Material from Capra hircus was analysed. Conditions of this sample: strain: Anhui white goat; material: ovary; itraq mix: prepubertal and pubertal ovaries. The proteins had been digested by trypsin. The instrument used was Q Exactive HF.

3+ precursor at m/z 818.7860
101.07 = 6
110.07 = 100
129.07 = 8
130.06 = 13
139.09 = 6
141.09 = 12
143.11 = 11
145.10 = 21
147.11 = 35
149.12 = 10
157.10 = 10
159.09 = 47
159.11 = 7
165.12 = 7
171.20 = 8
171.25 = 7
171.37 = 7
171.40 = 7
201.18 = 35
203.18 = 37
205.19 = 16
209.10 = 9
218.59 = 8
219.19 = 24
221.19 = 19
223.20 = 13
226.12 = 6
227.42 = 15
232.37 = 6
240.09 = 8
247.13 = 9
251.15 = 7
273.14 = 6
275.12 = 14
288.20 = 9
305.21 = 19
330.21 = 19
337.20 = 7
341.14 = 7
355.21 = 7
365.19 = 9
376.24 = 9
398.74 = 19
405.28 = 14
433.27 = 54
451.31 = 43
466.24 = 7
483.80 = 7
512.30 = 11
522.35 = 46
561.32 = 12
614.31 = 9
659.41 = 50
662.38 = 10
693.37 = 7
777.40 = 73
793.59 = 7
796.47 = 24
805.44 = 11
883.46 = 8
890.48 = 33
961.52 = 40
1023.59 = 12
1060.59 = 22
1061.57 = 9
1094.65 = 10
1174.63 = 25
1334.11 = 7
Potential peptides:
1) [+304.2054]-QQTDIAVNWAGGLHHAK[+304.2054] (99%)
Elemental formula: C95[13C]14H172N32[15N]2O30
Intensity explained: 61%
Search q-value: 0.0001
Organism: Capra hircus
Order not fixed by the main ion series: G12-L13
Peak identities: 451.31 = y1; 522.35 = y2; 659.41 = y3; 330.21 = y3 2+; 796.47 = y4; 398.74 = y4 2+; 483.80 = y6 2+; 1023.59 = y7; 512.30 = y7 2+; 1094.65 = y8; 433.27 = b1; 561.32 = b2; 662.38 = b3; 777.40 = b4; 890.48 = b5; 961.52 = b6; 1060.59 = b7; 1174.63 = b8; 405.28 = a1; 129.07 = internal-AG; 209.10 = internal-HA; 251.15 = internal-LH; 275.12 = internal-HH; 101.07 = Imm-Q; 110.07 = Imm-H; 159.09 = Imm-W; 305.21 = whole tag